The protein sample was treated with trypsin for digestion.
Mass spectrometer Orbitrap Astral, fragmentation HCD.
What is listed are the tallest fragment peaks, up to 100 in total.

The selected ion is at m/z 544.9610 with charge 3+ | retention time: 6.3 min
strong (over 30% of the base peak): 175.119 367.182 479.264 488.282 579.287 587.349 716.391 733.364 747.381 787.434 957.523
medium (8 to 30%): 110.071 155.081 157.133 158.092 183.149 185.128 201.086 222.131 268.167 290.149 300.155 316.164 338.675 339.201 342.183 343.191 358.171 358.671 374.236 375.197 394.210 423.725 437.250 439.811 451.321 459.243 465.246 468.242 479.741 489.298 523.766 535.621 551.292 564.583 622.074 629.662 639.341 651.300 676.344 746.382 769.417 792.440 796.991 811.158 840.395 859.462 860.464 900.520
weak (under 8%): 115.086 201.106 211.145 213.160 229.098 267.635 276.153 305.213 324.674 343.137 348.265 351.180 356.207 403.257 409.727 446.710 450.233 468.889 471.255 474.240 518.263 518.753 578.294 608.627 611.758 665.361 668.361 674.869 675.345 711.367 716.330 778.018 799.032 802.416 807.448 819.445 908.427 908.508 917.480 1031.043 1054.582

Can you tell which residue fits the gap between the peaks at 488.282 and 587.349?
The step is 99.067; valine (V) has residue mass 99.068 and matches it.

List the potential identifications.
[TMTpro]-C[Carbamidomethyl]NPGLAEVIAER (99%)

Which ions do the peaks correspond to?
175.119: y1, 375.197: y3, 488.282: y4, 587.349: y5, 716.391: y6, 787.434: y7, 900.520: y8, 957.523: y9, 479.264: y9++, 1054.582: y10, 465.246: b1, 579.287: b2, 676.344: b3, 733.364: b4, 917.480: b6, 158.092: y1-NH3, 358.171: y3-NH3, 471.255: y4-NH3, 769.417: y7-H2O, 716.330: b4-NH3, 437.250: a1, 551.292: a2, 155.081: int PG, 157.133: int LA-CO, 185.128: int LA, 201.086: int AE, 213.160: int VI, 268.167: int PGL, 300.155: int AEV, 339.201: int PGLA, 468.242: int PGLAE, 305.213: whole tag